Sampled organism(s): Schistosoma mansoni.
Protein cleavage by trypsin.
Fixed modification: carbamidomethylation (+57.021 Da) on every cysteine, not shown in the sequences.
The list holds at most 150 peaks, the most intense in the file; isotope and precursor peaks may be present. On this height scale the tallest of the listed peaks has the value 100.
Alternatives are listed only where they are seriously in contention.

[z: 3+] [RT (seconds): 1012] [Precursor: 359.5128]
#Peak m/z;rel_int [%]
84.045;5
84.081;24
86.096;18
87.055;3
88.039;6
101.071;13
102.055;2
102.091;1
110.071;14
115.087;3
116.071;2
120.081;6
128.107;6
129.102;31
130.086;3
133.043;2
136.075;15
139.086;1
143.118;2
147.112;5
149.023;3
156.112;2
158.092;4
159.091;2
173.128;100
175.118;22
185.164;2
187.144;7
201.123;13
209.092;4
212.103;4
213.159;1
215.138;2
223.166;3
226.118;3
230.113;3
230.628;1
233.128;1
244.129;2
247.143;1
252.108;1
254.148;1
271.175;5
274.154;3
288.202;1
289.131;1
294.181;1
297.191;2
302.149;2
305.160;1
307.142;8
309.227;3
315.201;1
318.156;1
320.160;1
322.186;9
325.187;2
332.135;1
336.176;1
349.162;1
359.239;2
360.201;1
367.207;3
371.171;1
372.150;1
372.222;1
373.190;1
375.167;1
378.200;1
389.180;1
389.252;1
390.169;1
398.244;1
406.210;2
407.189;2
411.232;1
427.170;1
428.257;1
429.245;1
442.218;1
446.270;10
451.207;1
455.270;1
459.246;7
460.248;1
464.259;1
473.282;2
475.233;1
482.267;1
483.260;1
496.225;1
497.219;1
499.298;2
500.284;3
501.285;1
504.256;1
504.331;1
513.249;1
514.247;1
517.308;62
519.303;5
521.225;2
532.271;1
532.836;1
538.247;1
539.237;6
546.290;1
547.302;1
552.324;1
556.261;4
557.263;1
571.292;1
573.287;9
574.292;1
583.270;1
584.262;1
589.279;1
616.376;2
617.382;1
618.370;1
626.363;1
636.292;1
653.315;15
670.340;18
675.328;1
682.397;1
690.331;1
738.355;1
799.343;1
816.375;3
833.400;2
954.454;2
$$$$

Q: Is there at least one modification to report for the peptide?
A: The answer is no.

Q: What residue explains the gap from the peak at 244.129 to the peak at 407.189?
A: The difference is 163.060, which corresponds to tyrosine (Y), residue mass 163.063.

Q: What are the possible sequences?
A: DKYPNHFR
Match probability: 99%

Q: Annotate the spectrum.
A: [(175.118, "y1"), (322.186, "y2"), (459.246, "y3"), (573.287, "y4"), (670.340, "y5"), (833.400, "y6"), (244.129, "b2"), (407.189, "b3"), (158.092, "y1-NH3"), (305.160, "y2-NH3"), (442.218, "y3-NH3"), (556.261, "y4-NH3"), (653.315, "y5-NH3"), (816.375, "y6-NH3"), (226.118, "b2-H2O"), (389.180, "b3-H2O"), (390.169, "b3-NH3"), (88.039, "a1"), (349.162, "int(PNH)"), (375.167, "int(YPN)"), (496.225, "int(PNHF)"), (84.081, "imm. K-NH3"), (87.055, "imm. N"), (110.071, "imm. H"), (120.081, "imm. F"), (136.075, "imm. Y"), (460.248, "y3 M+1"), (557.263, "y4-NH3 M+1"), (574.292, "y4 M+1")]

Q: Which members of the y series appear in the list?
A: y1, y2, y3, y4, y5 and y6.

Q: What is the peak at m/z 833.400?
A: The identity of the m/z 833.400 peak is y6: the last 6 residues (YPNHFR), charge 1+.